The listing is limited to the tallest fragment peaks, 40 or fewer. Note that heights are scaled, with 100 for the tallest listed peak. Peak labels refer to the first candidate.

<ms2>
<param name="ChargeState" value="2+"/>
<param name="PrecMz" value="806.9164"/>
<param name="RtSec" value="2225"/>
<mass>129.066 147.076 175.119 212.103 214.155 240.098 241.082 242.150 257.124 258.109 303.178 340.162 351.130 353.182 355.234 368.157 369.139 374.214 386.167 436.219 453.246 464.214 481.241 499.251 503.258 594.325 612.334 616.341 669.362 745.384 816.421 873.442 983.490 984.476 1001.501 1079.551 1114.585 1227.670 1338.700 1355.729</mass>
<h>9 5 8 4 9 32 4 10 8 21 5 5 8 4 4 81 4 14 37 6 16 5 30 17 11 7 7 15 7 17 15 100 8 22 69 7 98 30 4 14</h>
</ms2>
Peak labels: 175.119 y1, 303.178 y2, 374.214 y3, 503.258 y4, 616.341 y5, 745.384 y6, 816.421 y7, 873.442 y8, 1001.501 y9, 1114.585 y10, 1227.670 y11, 1355.729 y12, 258.109 b2, 386.167 b3, 499.251 b4, 612.334 b5, 983.490 y9-H2O, 984.476 y9-NH3, 1338.700 y12-NH3, 669.362 y12-H2O++, 240.098 b2-H2O, 241.082 b2-NH3, 368.157 b3-H2O, 369.139 b3-NH3, 481.241 b4-H2O, 594.325 b5-H2O, 129.066 internal-GA, 214.155 internal-QI-CO, 242.150 internal-QI, 257.124 internal-QQ, 355.234 internal-QIL
Rank 1: EQQILQGAELEAQR (almost certain, 99%)
Modified residues: none
Molecular formula: C67H113N21O25
Theoretical neutral mass: 1611.8216 Da
Error: -2.1 ppm
Cleavages seen: 12 of 13
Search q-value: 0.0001
Source protein: Slr0848 protein (slr0848, Q55436)
Taxon: Synechocystis sp.
Measured neutral mass: 1611.818 Da
Residues whose order the peaks leave open: E1-Q2

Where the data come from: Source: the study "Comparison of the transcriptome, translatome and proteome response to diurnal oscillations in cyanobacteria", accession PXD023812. The biological source of the sample is Synechocystis sp. PCC 6803 substr. GT-I. The study asks why oscillating transcription under day-night cycles does not translate into oscillating protein levels in cyanobacteria. Synechocystis sp. PCC 6803 was grown in a turbidostat photobioreactor under an artificial sinusoidal day-night light regime and sampled at five diurnal time points in duplicate. The runs are the shotgun proteomics layer of a transcriptome, translatome and proteome comparison. Digestion: trypsin. The spectra come from Q Exactive HF, and fragmentation was by HCD.